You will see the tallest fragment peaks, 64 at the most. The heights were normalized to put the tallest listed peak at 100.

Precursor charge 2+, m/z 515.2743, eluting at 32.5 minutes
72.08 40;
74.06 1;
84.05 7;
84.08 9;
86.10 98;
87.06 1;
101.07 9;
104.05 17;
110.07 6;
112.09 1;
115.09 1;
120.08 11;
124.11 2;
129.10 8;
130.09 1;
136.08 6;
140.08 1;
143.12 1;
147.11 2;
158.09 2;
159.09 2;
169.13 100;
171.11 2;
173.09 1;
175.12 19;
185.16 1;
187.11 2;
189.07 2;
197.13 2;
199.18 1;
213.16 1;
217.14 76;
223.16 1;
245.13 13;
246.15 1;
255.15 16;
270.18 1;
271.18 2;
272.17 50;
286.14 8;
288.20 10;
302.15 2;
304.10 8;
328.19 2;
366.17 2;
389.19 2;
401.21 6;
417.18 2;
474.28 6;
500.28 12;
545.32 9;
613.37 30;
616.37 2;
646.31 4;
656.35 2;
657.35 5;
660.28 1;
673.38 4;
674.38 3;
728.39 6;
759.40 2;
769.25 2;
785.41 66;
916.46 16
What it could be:
  LMGDLVEPR	99%
Share of listed intensity explained: 69%; Bond coverage: 8 of 8; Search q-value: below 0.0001; Organism: Caulobacter vibrioides; Stretches of unproven order: none
Fragment assignments:
  86.10 imm(L/I)
  217.14 a2
  785.41 y7
  272.17 y2
  72.08 imm(V)
  613.37 y5
  175.12 y1
  104.05 imm(M)
  916.46 y8
  255.15 y2-17
  245.13 b2
  500.28 y4
  286.14 internal-GDL
  304.10 internal-MGD
  84.05 imm(E-18)
  728.39 y6
  401.21 y3
  417.18 b4
  158.09 y1-17
  389.19 a4
  328.19 internal-DLV
  302.15 b3
  189.07 internal-MG
  213.16 internal-LV
  112.09 imm(R-17)
  185.16 internal-LV-28

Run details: Species sampled: Caulobacter vibrioides. The sample: strain: NA1000 derivative; material: cells; extract: anti-FLAG co-immunoprecipitation after formaldehyde crosslinking. The protease here was trypsin. Spectra from Q Exactive Plus, fragmentation method HCD.